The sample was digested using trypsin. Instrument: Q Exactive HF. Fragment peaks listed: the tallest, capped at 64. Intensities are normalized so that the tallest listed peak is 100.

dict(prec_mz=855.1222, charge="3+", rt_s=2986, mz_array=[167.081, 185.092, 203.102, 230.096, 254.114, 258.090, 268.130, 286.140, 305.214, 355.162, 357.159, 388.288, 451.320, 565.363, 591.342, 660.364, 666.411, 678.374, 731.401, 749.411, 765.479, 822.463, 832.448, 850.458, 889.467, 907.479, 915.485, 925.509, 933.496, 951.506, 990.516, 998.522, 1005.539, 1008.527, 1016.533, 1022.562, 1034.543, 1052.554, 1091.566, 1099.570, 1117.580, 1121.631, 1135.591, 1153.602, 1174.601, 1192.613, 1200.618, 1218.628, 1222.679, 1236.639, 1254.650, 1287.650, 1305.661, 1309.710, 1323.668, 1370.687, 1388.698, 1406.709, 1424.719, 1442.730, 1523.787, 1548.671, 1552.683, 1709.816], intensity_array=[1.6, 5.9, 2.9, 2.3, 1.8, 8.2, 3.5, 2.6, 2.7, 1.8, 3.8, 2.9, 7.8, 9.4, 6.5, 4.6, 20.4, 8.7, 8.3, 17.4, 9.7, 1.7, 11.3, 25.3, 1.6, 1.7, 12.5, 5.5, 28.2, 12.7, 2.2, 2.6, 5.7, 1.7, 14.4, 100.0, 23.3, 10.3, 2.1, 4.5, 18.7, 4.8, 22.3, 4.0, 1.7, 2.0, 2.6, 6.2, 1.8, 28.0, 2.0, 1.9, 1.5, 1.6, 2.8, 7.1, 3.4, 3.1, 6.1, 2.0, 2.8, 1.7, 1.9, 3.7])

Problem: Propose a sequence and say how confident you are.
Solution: [+304.2071]-GTGASATTTTTSTVPC[+57.0215]VTNK[+304.2071] (confidence 0.99)

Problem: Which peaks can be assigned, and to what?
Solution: 185.092 int. TT-H2O; 203.102 int. TT; 230.096 int. PC[+57.0215]-CO; 258.090 int. PC[+57.0215]; 305.214 tag ion; 357.159 int. VPC[+57.0215]; 451.320 y(1); 565.363 y(2); 591.342 b(4); 660.364 b(5)-H2O; 666.411 y(3); 678.374 b(5); 731.401 b(6)-H2O; 749.411 b(6); 765.479 y(4); 822.463 a(7); 832.448 b(7)-H2O; 850.458 b(7); 925.509 y(5); 933.496 b(8)-H2O; 951.506 b(8); 1005.539 y(6)-NH3; 1022.562 y(6); 1034.543 b(9)-H2O; 1052.554 b(9); 1121.631 y(7); 1135.591 b(10)-H2O; 1153.602 b(10); 1222.679 y(8); 1236.639 b(11)-H2O; 1254.650 b(11); 1309.710 y(9); 1323.668 b(12)-H2O; 1424.719 b(13)-H2O; 1442.730 b(13); 1523.787 b(14)-H2O

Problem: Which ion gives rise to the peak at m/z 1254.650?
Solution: Identity of m/z 1254.650: b(11) - the first 11 residues (GTGASATTTTT), charge 1+.

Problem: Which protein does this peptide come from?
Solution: Poly(rC) binding protein 2 (Pcbp2, A0A8I6AP00), residues 437 to 456.